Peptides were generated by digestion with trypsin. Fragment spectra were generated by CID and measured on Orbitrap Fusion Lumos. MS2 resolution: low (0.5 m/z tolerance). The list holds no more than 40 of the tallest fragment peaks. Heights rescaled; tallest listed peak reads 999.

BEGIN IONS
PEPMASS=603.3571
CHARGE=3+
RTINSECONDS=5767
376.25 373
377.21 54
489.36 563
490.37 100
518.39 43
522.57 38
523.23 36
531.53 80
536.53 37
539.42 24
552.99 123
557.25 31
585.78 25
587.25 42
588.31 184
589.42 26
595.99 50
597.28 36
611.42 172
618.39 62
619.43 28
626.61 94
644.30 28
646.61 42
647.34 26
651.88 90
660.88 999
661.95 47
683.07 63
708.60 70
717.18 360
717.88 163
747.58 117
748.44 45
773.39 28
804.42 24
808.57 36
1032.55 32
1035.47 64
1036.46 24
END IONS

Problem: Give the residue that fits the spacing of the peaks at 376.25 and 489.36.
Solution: Gap 113.11: leucine or isoleucine (L/I), residue mass 113.08.

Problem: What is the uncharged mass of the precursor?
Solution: With 1.00728 as the proton mass, (m/z − 1.00728) × 3 = 1807.049 Da.

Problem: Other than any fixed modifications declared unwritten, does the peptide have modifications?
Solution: Yes, list a TMT 6/10/11-plex tag on K7 and a TMT 6/10/11-plex tag on K11.

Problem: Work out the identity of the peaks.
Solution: 376.25 [y(1)], 377.21 [y(1) M+1], 489.36 [y(2)], 490.37 [y(2) M+1], 531.53 [b(7)^2], 552.99 [y(5)^2], 557.25 [b(5)], 595.99 [b(8)^2], 618.39 [y(3)], 619.43 [y(3) M+1], 626.61 [y(6)^2], 683.07 [y(7)^2], 717.18 [b(10)^2], 747.58 [y(4) or y(8)^2]

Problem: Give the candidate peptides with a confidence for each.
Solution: SNLELFK(tmt)EELK(tmt) 0.99

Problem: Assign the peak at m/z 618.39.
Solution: The peak at m/z 618.39 is y(3): the last 3 residues (ELK), charge 1+.